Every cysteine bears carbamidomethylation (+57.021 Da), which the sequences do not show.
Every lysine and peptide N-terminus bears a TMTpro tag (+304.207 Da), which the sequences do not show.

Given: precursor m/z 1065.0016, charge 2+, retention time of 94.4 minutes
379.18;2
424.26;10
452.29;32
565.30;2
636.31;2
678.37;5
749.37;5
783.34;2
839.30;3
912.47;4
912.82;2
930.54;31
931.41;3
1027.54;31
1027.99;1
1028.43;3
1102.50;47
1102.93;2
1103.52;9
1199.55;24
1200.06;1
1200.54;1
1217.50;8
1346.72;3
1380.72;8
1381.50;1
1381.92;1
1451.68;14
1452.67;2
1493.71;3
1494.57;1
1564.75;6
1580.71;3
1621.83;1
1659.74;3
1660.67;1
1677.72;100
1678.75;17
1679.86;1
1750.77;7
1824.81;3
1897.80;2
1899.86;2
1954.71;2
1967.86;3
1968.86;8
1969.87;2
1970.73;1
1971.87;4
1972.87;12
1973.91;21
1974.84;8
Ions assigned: 379.18 is y3; 565.30 is y5; 636.31 is y6; 783.34 is y7; 930.54 is y8; 1102.50 is y10; 1217.50 is y11; 1380.72 is y12; 1451.68 is y13; 1580.71 is y14; 1677.72 is y15; 839.30 is y15++; 452.29 is b1; 678.37 is b3; 749.37 is b4; 1027.54 is b6; 1199.55 is b8; 1346.72 is b9; 1493.71 is b10; 1564.75 is b11; 1621.83 is b12; 1750.77 is b13; 1897.80 is b14; 1659.74 is y15-H2O; 424.26 is a1; 931.41 is y8 isotope; 1452.67 is y13 isotope; 1494.57 is b10 isotope; 1678.75 is y15 isotope
Interpretation: FPEAYDGDFFAGEFGR
Confidence in the match: 99%
Not ruled out: -
Mods: only the fixed ones
Formula: C94[13C]7H134N20[15N]2O29
Calculated monoisotopic mass: 2127.9863 Da
Precursor error: +1.1 ppm
Explained intensity: 80%
Bond coverage: 13 of 15
Neutral mass: 2127.989 Da

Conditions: The analysed material came from Streptomyces formicae. Experimental condition: material: whole-cell biomass; medium: SFM agar; time: 5 days growth. Proteins were digested with trypsin. Spectra were recorded on Orbitrap Eclipse using CID fragmentation. Expect fragment mass errors of up to 0.5 m/z.